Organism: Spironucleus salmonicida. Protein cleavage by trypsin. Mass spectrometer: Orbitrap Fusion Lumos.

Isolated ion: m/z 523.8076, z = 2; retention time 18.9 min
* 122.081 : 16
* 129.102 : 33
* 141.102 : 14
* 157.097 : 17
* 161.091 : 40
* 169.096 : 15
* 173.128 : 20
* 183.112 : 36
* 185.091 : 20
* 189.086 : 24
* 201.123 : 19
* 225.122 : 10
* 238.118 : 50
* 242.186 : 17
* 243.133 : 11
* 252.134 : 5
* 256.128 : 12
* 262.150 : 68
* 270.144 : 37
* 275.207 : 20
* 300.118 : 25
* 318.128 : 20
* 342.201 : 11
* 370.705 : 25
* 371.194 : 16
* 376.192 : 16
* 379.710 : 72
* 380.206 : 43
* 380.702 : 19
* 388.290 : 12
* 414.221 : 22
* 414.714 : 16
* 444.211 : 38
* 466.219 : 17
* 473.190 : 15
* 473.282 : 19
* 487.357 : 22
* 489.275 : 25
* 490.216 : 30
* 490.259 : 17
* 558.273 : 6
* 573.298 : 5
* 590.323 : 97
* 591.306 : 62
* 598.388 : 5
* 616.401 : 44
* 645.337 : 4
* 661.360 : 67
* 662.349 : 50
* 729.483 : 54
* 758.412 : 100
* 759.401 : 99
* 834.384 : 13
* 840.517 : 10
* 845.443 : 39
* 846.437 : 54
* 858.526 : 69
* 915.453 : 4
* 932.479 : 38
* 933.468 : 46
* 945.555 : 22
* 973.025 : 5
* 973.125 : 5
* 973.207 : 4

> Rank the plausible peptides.
1) TSEIEVLKK - near certain

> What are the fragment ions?
y1-H2O: 129.102
a2: 161.091
b2: 189.086
y2: 275.207
b3-H2O: 300.118
b3: 318.128
int. IEV: 342.201
y3: 388.290
y8^2+: 473.282
y4: 487.357
y5-H2O: 598.388
y5: 616.401
y6: 729.483
y7-H2O: 840.517
y7: 858.526
y8: 945.555
Likely co-fragmented peptide: LSSPATLNSR [z=2] - b2 201.123, y2 262.150, y3 376.192, y4 489.275, y5 590.323, y6 661.360, y7 758.412, y8 845.443, y9 932.479